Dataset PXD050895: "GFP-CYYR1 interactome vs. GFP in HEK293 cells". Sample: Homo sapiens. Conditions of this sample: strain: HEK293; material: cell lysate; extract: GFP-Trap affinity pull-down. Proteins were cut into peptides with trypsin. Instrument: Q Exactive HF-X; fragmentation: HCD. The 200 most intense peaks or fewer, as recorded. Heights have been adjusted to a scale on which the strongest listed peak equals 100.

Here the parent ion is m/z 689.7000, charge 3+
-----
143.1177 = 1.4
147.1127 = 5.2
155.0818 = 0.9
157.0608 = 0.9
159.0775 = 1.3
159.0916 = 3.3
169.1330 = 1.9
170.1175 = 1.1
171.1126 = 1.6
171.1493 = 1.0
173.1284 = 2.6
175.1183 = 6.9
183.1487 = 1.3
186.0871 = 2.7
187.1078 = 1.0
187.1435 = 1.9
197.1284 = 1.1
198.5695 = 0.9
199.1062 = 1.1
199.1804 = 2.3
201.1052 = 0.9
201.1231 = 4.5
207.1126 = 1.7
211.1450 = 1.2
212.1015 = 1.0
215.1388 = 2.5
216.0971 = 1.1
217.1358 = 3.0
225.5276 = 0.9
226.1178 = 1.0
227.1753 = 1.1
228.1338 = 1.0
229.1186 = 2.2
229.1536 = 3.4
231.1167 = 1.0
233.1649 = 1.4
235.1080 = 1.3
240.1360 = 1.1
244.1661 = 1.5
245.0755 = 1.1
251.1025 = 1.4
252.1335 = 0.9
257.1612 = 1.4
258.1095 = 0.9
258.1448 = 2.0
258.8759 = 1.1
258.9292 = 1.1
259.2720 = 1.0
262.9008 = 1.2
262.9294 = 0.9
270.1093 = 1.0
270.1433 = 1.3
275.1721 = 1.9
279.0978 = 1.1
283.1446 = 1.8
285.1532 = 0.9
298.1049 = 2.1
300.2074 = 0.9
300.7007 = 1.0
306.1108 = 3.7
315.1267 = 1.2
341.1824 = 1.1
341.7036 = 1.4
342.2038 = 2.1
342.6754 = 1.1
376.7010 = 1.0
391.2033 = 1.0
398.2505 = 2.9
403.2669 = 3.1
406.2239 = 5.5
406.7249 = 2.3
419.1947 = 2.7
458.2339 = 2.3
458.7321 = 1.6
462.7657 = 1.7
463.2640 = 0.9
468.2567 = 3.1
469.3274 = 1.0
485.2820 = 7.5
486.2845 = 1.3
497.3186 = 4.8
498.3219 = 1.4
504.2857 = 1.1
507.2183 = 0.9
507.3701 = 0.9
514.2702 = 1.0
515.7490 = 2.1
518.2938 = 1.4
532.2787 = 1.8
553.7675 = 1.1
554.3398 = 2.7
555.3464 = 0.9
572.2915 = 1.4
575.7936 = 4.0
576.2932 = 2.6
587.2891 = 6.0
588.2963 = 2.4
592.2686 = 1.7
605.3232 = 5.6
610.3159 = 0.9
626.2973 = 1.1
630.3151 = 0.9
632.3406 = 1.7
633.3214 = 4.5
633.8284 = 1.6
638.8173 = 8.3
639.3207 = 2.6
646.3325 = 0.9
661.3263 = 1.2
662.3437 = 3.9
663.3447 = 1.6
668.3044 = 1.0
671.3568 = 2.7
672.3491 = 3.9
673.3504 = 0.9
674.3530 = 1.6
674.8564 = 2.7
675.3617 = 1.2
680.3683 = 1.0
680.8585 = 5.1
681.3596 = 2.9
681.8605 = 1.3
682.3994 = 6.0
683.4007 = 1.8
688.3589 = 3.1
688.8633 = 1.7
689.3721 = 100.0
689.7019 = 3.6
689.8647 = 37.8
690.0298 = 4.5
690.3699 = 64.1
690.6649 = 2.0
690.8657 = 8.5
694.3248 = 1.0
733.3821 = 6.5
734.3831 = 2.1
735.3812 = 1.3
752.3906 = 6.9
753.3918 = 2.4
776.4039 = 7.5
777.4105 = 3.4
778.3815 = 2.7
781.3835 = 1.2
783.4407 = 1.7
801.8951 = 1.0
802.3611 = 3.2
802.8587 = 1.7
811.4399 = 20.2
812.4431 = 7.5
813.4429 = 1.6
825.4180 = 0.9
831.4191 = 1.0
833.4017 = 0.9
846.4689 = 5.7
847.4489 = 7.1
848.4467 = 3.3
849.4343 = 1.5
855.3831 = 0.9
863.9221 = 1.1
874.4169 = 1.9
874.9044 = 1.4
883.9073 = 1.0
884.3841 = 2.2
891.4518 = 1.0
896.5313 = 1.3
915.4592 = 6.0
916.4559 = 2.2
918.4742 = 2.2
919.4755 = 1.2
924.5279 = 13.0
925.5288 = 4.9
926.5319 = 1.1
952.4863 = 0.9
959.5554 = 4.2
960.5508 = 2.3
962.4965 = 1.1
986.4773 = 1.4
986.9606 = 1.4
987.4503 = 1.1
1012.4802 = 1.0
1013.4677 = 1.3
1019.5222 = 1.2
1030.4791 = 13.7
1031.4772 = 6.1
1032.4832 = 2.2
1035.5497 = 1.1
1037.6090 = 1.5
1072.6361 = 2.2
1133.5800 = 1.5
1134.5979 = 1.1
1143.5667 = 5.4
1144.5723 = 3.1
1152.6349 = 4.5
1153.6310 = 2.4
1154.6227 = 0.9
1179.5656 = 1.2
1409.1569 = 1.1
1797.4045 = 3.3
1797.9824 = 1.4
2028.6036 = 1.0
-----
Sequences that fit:
1. RLQVGQELIDYFSDKQK | 99%
Chemical formula: C92H147N25O29 | Error: -0.7 ppm | Protein: CLIP-associating protein 1 (CLASP1, Q7Z460) | Position in protein: 20-36 | Organism: Homo sapiens | Observed mass: 2066.078 Da | Residues whose order the peaks leave open: R1-Q3
Matched peaks:
b7: 811.4399
y8: 1030.4791
b8: 924.5279
b7 M+1: 812.4431
y6: 752.3906
y8 M+1: 1031.4772
y7: 915.4592
b6: 682.3994
y5: 605.3232
b7²⁺: 406.2239
y9: 1143.5667
y1: 147.1127
b8 M+1: 925.5288
b4: 497.3186
precursor³⁺ M+1: 690.0298
b10: 1152.6349
precursor³⁺: 689.7019
y3: 403.2669
y9 M+1: 1144.5723
b3: 398.2505
b5: 554.3398
b10 M+1: 1153.6310
y6 M+1: 753.3918
b7²⁺ M+1: 406.7249
y7²⁺: 458.2339
y8 M+2: 1032.4832
y7 M+1: 916.4559
internal LID: 342.2038
y8²⁺: 515.7490
y2-NH3: 258.1448
y2: 275.1721
b6 M+1: 683.4007
b8²⁺: 462.7657
a7: 783.4407
y7²⁺ M+1: 458.7321
b7 M+2: 813.4429
b9: 1037.6090
b6²⁺: 341.7036
b4 M+1: 498.3219
y4: 518.2938
y2-H2O: 257.1612
y9²⁺: 572.2915
a8: 896.5313
y8-NH3: 1013.4677
internal GQE: 315.1267
b8 M+2: 926.5319
y6²⁺: 376.7010
y8-H2O: 1012.4802
a4: 469.3274
b8²⁺ M+1: 463.2640
internal QVG: 285.1532
b16-NH3²⁺: 952.4863
b5 M+1: 555.3464
Looks chimeric with: TGM(+15.99)ILLAGEITSR, 2+, precursor 689.37. Ions: b2 159.0775, y1 175.1183, b3 306.1108, b4 419.1947, b5 532.2787, y6 662.3437, y7 733.3821, y8 846.4689, y9 959.5554, y10 1072.6361